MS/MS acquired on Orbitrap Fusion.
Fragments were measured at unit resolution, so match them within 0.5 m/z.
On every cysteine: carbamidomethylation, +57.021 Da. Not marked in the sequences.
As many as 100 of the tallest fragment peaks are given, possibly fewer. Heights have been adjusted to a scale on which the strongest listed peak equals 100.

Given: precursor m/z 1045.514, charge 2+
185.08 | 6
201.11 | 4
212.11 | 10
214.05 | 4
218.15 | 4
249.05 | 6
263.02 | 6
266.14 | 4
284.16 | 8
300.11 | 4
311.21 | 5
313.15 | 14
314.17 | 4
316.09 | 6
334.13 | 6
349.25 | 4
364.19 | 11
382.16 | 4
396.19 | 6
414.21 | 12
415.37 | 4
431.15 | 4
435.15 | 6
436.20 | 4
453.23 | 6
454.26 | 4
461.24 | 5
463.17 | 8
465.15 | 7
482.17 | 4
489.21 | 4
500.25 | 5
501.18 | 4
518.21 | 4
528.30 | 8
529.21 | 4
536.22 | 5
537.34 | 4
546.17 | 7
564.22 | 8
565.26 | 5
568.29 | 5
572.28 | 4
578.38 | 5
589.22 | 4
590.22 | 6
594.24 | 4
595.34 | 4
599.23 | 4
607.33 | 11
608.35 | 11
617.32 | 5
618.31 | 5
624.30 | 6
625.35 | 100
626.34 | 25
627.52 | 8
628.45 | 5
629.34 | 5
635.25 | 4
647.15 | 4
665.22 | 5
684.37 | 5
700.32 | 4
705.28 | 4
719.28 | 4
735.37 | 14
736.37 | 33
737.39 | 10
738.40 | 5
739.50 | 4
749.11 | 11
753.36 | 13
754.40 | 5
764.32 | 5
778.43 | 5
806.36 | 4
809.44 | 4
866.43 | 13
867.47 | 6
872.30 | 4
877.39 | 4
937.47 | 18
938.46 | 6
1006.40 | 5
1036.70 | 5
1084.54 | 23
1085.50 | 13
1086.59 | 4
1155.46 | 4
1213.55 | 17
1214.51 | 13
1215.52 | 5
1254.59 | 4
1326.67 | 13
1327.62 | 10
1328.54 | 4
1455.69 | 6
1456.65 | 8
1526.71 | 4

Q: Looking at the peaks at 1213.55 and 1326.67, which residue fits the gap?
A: The gap amounts to 113.12; the matching residue is leucine or isoleucine (L/I) at residue mass 113.08.

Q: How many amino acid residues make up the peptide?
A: The peptide is 19 residues long.

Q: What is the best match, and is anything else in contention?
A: VTTM[Oxidation]DAELEFAIQPNTTGK[Label:13C(6)15N(2)], probability 0.99

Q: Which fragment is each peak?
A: b(2) (201.11); y(2) (212.11); b(3)-H2O (284.16); y(3) (313.15); y(4)-H2O (396.19); y(4) (414.21); y(4) isotope (415.37); b(4)-H2O (431.15); y(5) (528.30); a(5) (536.22); b(5)-H2O (546.17); b(5) (564.22); b(6)-H2O (617.32); y(6) (625.35); y(6) isotope (626.34); b(6) (635.25); y(7)-H2O (735.37); y(7)-NH3 or a(7) (736.37); y(7) (753.36); y(7) isotope (754.40); b(7) (764.32); y(8) (866.43); y(8) isotope (867.47); b(8) (877.39); y(9) (937.47); y(9) isotope (938.46); b(9) (1006.40); y(10) (1084.54); y(10) isotope (1085.50); y(11) (1213.55); y(11) isotope (1214.51); y(12) (1326.67); y(12) isotope (1327.62); y(13) (1455.69); y(14) (1526.71)

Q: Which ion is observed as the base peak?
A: Ion y(6) is the peak at m/z 625.35: the last 6 residues (PNTTGK), charge 1+.

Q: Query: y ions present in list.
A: y2, y3, y4, y5, y6, y7, y8, y9, y10, y11, y12, y13 and y14.

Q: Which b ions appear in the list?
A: b2, b5, b6, b7, b8 and b9.

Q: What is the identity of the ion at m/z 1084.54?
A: m/z 1084.54 is y(10): the last 10 residues (FAIQPNTTGK), charge 1+.